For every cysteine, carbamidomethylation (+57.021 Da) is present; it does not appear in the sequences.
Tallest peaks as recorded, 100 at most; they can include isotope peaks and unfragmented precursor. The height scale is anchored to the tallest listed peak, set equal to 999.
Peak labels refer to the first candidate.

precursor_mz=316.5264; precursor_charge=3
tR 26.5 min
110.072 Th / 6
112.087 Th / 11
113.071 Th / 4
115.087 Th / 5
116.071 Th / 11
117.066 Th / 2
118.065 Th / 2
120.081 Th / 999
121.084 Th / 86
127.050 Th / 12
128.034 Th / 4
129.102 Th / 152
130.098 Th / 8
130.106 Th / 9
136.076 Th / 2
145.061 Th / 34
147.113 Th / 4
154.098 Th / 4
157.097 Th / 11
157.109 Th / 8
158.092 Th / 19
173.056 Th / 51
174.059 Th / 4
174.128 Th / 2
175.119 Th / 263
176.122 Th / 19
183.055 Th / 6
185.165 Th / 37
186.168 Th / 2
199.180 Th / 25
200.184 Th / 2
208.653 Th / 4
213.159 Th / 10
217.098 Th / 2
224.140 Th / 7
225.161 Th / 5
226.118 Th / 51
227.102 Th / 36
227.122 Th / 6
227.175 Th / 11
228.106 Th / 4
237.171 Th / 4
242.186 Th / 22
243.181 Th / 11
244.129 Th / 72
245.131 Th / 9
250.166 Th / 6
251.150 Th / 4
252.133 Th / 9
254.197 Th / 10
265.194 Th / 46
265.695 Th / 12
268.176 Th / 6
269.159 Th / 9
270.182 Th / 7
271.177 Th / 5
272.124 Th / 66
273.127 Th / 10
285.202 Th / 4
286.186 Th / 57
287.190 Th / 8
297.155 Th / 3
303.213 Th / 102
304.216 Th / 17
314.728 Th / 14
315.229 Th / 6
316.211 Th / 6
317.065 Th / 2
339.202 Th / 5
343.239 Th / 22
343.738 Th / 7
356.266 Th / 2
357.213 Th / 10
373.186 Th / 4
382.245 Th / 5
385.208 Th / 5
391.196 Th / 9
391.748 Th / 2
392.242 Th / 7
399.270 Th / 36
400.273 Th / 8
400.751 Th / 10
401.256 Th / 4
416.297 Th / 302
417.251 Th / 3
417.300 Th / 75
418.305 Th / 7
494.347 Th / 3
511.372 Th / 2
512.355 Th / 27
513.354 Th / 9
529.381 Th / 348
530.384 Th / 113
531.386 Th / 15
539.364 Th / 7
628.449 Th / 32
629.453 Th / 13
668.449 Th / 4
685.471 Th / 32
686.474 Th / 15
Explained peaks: 175.119 y1 +R, 303.213 y2 +K, 416.297 y3 +L, 208.653 y3++, 529.381 y4 +I, 265.194 y4++, 628.449 y5 +V, 314.728 y5++, 685.471 y6 +G, 343.239 y6++, 400.751 y7++ +N(+0.98), 157.109 y1-H2O, 158.092 y1-NH3, 285.202 y2-H2O, 286.186 y2-NH3, 399.270 y3-NH3, 511.372 y4-H2O, 512.355 y4-NH3, 668.449 y6-NH3, 392.242 y7-NH3++, 129.102 internal-GV-CO, 145.061 internal-N(+0.98)G-CO, 157.097 internal-GV, 173.056 internal-N(+0.98)G, 185.165 internal-VI-CO, 199.180 internal-IL-CO, 213.159 internal-VI, 227.175 internal-IL, 242.186 internal-LK, 270.182 internal-GVI, 272.124 internal-N(+0.98)GV, 385.208 internal-N(+0.98)GVI, 112.087 imm(R-NH3), 120.081 imm(F), 121.084 imm(F) isotope, 130.106 internal-GV-CO isotope, 174.059 internal-N(+0.98)G isotope, 176.122 y1 isotope, 186.168 internal-VI-CO isotope, 200.184 internal-IL-CO isotope, 265.695 y4++ isotope, 273.127 internal-N(+0.98)GV isotope, 287.190 y2-NH3 isotope, 304.216 y2 isotope, 315.229 y5++ isotope, 343.738 y6++ isotope, 400.273 y3-NH3 isotope, 401.256 y7++ isotope, 417.300 y3 isotope, 418.305 y3 2nd isotope, 513.354 y4-NH3 isotope, 530.384 y4 isotope, 531.386 y4 2nd isotope, 629.453 y5 isotope, 686.474 y6 isotope
Candidates:
* FN(+0.98)GVILKR (0.99)
Bond coverage: 7 of 7

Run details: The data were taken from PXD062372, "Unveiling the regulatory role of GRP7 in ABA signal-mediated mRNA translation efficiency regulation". The sample was obtained from Arabidopsis thaliana. Sample conditions: material: seedlings, 3 days old; strain: Col-0; genotype: pACTIN2::FLAG-eL18y transgenic; extract: anti-FLAG immunoprecipitate; method: in-gel digest, nanoLC-MS/MS Q Exactive. For digestion, trypsin was used. Fragmented by HCD.